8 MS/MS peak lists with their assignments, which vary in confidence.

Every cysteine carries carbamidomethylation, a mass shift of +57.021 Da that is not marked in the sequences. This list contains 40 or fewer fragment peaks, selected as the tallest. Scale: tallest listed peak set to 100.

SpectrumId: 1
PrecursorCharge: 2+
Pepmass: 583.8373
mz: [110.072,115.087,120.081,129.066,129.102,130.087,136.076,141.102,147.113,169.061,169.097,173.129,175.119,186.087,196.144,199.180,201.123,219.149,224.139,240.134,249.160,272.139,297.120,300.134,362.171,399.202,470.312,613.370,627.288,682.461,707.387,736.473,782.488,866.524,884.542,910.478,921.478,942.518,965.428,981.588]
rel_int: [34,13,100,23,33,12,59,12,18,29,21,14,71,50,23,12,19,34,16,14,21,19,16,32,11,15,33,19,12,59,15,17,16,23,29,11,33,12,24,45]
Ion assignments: none made
Ranked matches: not identified

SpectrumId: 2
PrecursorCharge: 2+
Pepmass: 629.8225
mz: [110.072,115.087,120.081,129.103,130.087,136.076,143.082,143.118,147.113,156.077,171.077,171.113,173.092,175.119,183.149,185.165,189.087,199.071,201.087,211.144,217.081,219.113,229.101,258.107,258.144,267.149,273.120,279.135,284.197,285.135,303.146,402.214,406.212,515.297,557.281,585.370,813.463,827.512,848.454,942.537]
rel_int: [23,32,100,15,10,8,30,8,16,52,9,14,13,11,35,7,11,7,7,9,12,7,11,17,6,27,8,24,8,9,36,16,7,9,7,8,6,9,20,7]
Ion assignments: none made
Ranked matches: not identified

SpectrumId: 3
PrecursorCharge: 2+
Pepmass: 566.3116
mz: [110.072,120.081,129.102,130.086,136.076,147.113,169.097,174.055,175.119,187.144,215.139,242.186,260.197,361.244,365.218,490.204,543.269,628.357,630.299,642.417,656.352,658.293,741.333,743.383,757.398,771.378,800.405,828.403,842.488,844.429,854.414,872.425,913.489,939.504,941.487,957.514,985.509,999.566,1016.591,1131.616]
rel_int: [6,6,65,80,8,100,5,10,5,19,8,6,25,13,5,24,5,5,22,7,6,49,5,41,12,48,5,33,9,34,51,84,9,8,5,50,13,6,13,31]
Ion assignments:
147.113	y1
260.197	y2
656.352	b5
757.398	b6
872.425	b7
985.509	b8
129.102	y1-18
130.086	y1-17
242.186	y2-18
854.414	b7-18
628.357	a5
844.429	a7
957.514	a8
1131.616	precursor
110.072	imm H
136.076	imm Y
Ranked matches:
1. KNHLYTDIK (0.75)

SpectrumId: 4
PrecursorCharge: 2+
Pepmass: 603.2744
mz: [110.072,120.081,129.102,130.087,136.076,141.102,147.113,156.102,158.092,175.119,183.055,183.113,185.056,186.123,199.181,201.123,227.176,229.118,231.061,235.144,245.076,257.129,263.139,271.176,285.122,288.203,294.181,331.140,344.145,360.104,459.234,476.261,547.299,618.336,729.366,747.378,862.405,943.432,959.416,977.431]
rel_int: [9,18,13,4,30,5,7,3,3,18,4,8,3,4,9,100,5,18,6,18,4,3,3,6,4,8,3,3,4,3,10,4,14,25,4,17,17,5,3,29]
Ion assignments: none made
Ranked matches: unidentified

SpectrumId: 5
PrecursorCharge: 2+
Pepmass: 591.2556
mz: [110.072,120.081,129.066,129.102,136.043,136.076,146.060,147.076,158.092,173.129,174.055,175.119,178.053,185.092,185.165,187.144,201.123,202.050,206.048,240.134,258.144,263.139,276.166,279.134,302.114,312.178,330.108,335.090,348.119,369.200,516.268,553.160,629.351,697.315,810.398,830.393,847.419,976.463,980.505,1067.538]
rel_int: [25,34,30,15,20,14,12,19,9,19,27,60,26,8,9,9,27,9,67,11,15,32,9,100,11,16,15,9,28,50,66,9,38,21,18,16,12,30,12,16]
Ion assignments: none made
Ranked matches: none found

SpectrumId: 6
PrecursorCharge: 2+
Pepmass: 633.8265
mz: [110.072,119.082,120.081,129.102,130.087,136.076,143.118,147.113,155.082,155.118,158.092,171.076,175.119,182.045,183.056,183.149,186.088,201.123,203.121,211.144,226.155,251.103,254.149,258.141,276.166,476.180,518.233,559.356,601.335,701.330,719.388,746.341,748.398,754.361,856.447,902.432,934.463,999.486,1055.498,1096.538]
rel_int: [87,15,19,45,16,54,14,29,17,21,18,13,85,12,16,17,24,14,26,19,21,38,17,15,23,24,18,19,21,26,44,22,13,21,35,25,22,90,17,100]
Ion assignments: none made
Ranked matches: unassigned

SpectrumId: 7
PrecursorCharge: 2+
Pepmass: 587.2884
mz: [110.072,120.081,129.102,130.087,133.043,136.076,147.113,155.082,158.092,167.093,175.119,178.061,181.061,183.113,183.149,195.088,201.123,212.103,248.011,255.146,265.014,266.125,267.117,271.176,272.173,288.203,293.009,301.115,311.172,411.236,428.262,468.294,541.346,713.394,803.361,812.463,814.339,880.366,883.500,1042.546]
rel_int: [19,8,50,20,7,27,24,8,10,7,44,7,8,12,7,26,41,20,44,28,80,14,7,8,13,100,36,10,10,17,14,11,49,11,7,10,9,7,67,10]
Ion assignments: none made
Ranked matches: not identified

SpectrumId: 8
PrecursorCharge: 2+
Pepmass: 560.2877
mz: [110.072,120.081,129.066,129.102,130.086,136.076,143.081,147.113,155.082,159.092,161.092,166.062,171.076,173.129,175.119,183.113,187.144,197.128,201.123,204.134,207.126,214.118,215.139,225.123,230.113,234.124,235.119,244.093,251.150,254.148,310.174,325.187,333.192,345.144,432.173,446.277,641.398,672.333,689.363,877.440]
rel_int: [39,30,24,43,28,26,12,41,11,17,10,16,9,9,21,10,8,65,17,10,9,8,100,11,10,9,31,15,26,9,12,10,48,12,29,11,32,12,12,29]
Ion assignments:
147.113	y1
333.192	y2
446.277	y3
689.363	y5
877.440	y7
129.102	y1-18
130.086	y1-17
672.333	y5-17
225.123	b2-18
215.139	a2
432.173	internal STQD
159.092	imm W
Ranked matches:
1. EISTQDIWK (0.95)
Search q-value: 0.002

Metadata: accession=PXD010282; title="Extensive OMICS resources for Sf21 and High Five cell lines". The study's record names Spodoptera frugiperda and Trichoplusia ni. The peptides come from proteins digested with trypsin. Where isotope peaks gave a fragment's charge, it was converted to its singly charged m/z.